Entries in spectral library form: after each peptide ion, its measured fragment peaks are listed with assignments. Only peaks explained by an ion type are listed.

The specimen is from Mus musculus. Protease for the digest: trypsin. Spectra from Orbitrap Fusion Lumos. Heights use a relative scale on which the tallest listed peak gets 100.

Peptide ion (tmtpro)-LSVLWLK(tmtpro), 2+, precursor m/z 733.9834
m/z 159.091 intensiteit 21 = imm. W
m/z 305.214 intensiteit 43 = tag ion
m/z 390.303 intensiteit 24 = a1
m/z 418.298 intensiteit 48 = b1
m/z 451.320 intensiteit 100 = y1
m/z 487.320 intensiteit 8 = b2-H2O
m/z 505.330 intensiteit 45 = b2
m/z 564.403 intensiteit 39 = y2
m/z 576.404 intensiteit 17 = a3
m/z 586.388 intensiteit 13 = b3-H2O
m/z 604.398 intensiteit 48 = b3
m/z 689.487 intensiteit 7 = a4
m/z 717.483 intensiteit 70 = b4
m/z 750.482 intensiteit 31 = y3
m/z 863.567 intensiteit 16 = y4
m/z 875.568 intensiteit 8 = a5
m/z 903.561 intensiteit 24 = b5
m/z 1016.645 intensiteit 9 = b6
m/z 1049.668 intensiteit 6 = y6
Confidence in the match: 99%

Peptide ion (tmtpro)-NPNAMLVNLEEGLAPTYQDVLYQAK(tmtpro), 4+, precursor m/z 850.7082
m/z 136.075 intensiteit 36 = imm. Y
m/z 181.097 intensiteit 7 = PT-H2O internal
m/z 199.107 intensiteit 9 = PT internal
m/z 228.134 intensiteit 12 = NL internal
m/z 243.134 intensiteit 9 = LE internal
m/z 305.214 intensiteit 17 = tag ion
m/z 343.159 intensiteit 7 = QDV internal
m/z 419.257 intensiteit 24 = b1
m/z 451.320 intensiteit 98 = y1
m/z 490.230 intensiteit 8 = PTYQ internal
m/z 522.357 intensiteit 39 = y2
m/z 605.256 intensiteit 20 = PTYQD internal
m/z 630.353 intensiteit 29 = b3
m/z 633.389 intensiteit 10 = y3-NH3
m/z 650.416 intensiteit 17 = y3
m/z 701.390 intensiteit 100 = b4
m/z 707.390 intensiteit 11 = y9-H2O++
m/z 813.479 intensiteit 26 = y4
m/z 832.430 intensiteit 81 = b5
m/z 926.564 intensiteit 16 = y5
m/z 945.514 intensiteit 54 = b6
m/z 1044.583 intensiteit 30 = b7
m/z 1158.625 intensiteit 8 = b8
m/z 1271.709 intensiteit 25 = b9
m/z 1699.906 intensiteit 20 = b13
Confidence in the match: 99%

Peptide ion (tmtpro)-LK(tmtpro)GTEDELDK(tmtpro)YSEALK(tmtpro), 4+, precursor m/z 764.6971
m/z 136.075 intensiteit 8 = imm. Y
m/z 305.214 intensiteit 54 = tag ion
m/z 390.304 intensiteit 13 = a1
m/z 418.298 intensiteit 34 = b1
m/z 451.320 intensiteit 100 = y1
m/z 564.404 intensiteit 31 = y2
m/z 635.442 intensiteit 37 = y3
m/z 747.937 intensiteit 7 = b8++
m/z 850.601 intensiteit 9 = b2
m/z 851.516 intensiteit 37 = y5
m/z 960.030 intensiteit 6 = y11++
m/z 1014.579 intensiteit 22 = y6
m/z 1252.739 intensiteit 39 = b6
m/z 1381.780 intensiteit 27 = b7
m/z 1446.883 intensiteit 25 = y7
m/z 1609.893 intensiteit 40 = b9
Confidence in the match: 99%

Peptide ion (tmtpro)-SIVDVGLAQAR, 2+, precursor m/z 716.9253
m/z 158.092 intensiteit 13 = y1-NH3
m/z 175.119 intensiteit 48 = y1
m/z 229.129 intensiteit 9 = y2-NH3
m/z 246.156 intensiteit 10 = y2
m/z 305.214 intensiteit 43 = tag ion
m/z 392.246 intensiteit 17 = b1
m/z 445.249 intensiteit 6 = y4
m/z 505.330 intensiteit 11 = b2
m/z 604.399 intensiteit 6 = b3
m/z 615.356 intensiteit 5 = y6
m/z 714.425 intensiteit 100 = y7
m/z 719.426 intensiteit 26 = b4
m/z 829.452 intensiteit 6 = y8
m/z 875.515 intensiteit 21 = b6
m/z 928.520 intensiteit 8 = y9
m/z 1041.606 intensiteit 7 = y10
Confidence in the match: 99%